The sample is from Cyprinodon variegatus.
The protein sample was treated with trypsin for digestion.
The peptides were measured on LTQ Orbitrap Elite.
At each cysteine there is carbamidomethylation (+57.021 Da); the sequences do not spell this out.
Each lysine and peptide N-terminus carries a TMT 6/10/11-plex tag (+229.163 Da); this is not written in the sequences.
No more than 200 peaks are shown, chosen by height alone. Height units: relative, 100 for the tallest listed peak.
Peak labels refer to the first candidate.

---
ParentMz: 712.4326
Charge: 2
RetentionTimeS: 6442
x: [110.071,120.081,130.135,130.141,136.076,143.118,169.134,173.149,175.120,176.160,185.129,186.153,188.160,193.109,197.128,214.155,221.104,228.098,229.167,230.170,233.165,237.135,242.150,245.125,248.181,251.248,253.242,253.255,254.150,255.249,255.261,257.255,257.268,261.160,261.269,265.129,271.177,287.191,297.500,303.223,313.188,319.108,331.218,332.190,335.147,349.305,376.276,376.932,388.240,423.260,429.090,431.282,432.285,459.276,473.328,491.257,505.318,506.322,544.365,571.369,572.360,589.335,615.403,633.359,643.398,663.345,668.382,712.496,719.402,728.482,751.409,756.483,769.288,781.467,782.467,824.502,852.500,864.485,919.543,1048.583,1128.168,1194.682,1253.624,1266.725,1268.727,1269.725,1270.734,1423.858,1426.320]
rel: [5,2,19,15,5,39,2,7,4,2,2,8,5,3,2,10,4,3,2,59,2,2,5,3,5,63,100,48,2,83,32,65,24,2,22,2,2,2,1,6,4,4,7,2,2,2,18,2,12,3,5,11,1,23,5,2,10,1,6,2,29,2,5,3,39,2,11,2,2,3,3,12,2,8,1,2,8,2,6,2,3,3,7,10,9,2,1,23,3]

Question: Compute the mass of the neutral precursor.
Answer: By the relation M = (m/z − 1.00728) × 2, M is 1422.851 Da.

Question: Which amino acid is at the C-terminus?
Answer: K, that is, lysine.

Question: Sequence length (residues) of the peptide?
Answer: The peptide has 9 residues.

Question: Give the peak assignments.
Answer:
ion	m/z
tag ion	230.170
b5	643.398
b4	572.360
b3	459.276
precursor	1423.858
reporter	130.135
y1	376.276
reporter	130.141
b2	388.240
b6	756.483
y3	668.382
a3	431.282
y2	505.318
y4	781.467
y5	852.500
b1	331.218
a1	303.223
b7	919.543
a4	544.365
int(GAL)	242.150
a5	615.403
Imm-Y	136.076
int(GALA)	313.188
a6	728.482
b8	1048.583
a3 isotope	432.285
y4 isotope	782.467
y2 isotope	506.322

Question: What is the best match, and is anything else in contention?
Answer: TGALALYEK, probability 0.99

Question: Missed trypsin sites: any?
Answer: There are none.